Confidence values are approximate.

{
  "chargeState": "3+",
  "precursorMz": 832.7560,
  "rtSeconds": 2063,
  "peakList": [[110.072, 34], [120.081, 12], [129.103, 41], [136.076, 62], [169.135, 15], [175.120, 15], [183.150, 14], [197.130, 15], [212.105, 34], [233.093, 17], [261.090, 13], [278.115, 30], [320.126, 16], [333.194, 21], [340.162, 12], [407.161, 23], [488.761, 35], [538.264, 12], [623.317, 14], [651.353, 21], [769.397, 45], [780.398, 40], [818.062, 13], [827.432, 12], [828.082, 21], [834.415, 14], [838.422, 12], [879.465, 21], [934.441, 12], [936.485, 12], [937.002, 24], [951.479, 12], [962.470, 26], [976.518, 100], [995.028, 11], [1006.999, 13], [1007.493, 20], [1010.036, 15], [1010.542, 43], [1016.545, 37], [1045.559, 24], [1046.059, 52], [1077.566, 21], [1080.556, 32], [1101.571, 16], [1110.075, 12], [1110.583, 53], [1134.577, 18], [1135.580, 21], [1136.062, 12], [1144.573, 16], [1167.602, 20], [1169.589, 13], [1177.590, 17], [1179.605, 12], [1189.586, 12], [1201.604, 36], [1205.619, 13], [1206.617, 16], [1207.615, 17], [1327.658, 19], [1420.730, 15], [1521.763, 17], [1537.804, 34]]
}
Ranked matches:
#1 YNEAFGRLPELETPVELEYAR, probability 99%
Modified residues: none | Chemical formula: C113H170N28O36 | Error: +5.2 ppm | Protein: DegT/DnrJ/EryC1/StrS aminotransferase family (DEACI_0248, A0A8S0WDW4) | Taxon: Acididesulfobacillus acetoxydans | Precursor neutral mass: 2495.246 Da
Marked peaks:
mz,ion
175.12,y1
538.26,y4
651.35,y5
780.40,y6
879.47,y7
976.52,y8
488.76,y8 2+
1077.57,y9
1206.62,y10
1010.04,y17 2+
1045.56,y18 2+
1110.08,y19 2+
278.12,b2
407.16,b3
951.48,b8
1177.59,b10
1189.59,y10-NH3
1101.57,y19-NH3 2+
261.09,b2-NH3
934.44,b8-NH3
120.08,Imm-F
136.08,Imm-Y
1046.06,y18 2+ M+1
1207.62,y10 M+1

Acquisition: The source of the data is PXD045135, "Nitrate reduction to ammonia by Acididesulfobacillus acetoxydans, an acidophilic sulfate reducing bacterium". The specimen is from Acididesulfobacillus acetoxydans. Sample conditions: strain: DSM 29876; material: cells; medium: anoxic basal medium with glycerol and yeast extract; time: mid-exponential phase; treatment: nitrate as electron acceptor (20 mM nitrate). Digested with trypsin. How were the spectra acquired? On Orbitrap Exploris 480, using HCD.